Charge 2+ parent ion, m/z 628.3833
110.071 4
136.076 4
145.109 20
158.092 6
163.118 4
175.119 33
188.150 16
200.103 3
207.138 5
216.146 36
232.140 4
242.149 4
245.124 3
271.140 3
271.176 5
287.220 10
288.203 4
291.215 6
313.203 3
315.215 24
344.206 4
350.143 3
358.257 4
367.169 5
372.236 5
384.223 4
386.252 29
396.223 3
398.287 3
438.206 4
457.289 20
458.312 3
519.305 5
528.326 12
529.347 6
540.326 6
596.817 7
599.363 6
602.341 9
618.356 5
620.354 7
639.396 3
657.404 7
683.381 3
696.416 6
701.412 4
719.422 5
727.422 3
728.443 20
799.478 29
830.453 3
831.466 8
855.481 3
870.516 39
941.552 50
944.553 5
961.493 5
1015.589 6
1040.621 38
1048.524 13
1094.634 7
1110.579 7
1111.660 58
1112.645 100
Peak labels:
y1: 175.119
y2: 288.203
y4: 458.312
y5: 529.347
y6: 657.404
y7: 728.443
y8: 799.478
y9: 870.516
y10: 941.552
y11: 1040.621
b1: 216.146
b2: 315.215
b3: 386.252
b4: 457.289
b5: 528.326
b6: 599.363
b7: 727.422
b9: 855.481
y1-NH3: 158.092
y2-NH3: 271.176
a1: 188.150
a2: 287.220
a3: 358.257
int(AQ): 200.103
int(VAA): 242.149
int(AAQ): 271.140
cleaved tag: 145.109
Leading candidate: (itraq4)-AVAAAAQAGLLR
How sure: 99%
Theoretical neutral mass: 1254.7530 Da
Matched intensity: 56%
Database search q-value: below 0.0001
Organism: Mus musculus
Order taken from the database: none

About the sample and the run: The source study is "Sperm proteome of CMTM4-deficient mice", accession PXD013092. Sample species: Mus musculus. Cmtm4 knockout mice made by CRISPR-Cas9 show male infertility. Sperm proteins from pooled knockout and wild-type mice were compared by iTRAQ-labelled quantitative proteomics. The sample: material: sperm; itraq mix: Cmtm4 knockout and wild type. Digestion was done with trypsin. Tandem mass spectra were obtained on Q Exactive.